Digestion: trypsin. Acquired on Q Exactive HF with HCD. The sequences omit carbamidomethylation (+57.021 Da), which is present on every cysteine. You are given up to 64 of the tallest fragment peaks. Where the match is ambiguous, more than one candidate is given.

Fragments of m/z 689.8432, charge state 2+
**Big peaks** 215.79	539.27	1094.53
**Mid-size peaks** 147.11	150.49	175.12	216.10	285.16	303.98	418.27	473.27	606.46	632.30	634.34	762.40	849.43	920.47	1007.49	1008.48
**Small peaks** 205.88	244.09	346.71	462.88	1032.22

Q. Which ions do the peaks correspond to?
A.
y1	147.11
y4	418.27
y6	634.34
y7	762.40
y8	849.43
y9	920.47
y10	1007.49
y11	1094.53
b3	285.16

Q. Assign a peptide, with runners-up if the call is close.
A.
- VGQSSASQTDGTLK, probability 0.99

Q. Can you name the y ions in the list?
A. y1, y4, y6, y7, y8, y9, y10 and y11.

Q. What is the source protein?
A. A-kinase anchoring protein 9 (AKAP9, A0A3Q1MK49), residues 2918 to 2931.

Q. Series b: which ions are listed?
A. b3.